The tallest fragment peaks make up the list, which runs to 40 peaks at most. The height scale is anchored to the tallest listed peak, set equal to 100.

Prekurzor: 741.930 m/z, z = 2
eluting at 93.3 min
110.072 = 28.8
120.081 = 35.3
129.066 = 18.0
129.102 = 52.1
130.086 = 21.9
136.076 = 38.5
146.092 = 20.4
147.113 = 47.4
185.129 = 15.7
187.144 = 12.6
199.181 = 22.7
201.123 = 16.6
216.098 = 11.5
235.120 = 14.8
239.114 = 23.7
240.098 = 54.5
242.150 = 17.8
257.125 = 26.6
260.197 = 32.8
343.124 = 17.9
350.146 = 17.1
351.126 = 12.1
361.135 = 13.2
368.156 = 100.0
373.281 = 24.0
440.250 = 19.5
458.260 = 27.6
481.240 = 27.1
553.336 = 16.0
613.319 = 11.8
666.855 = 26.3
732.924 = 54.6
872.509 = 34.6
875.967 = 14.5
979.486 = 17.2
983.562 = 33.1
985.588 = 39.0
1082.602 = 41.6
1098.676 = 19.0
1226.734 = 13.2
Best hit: QQQLLEQEILLK
Confidence: almost certain, 99%
Mods: none
Theoretical neutral mass: 1481.8453 Da
Intensity explained: 56%
Cleavages seen: 7 of 11
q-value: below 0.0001
Species: Nematostella vectensis
Neutral mass: 1481.845 Da
Marked peaks: {"y(1)-H2O": 129.102, "y(1)-NH3": 130.086, "y(1)": 147.113, "b(2)-H2O": 239.114, "b(2)-NH3": 240.098, "QL internal": 242.150, "b(2)": 257.125, "y(2)": 260.197, "b(3)-NH3": 368.156, "y(3)": 373.281, "b(4)-NH3": 481.240, "precursor-H2O 2+": 732.924, "y(7)": 872.509, "b(8)-H2O": 979.486, "y(8)": 985.588, "y(9)": 1098.676, "y(10)": 1226.734}

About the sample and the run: The specimen is from Nematostella vectensis. enzyme=trypsin. MS instrument: Q Exactive | fragmentation: HCD.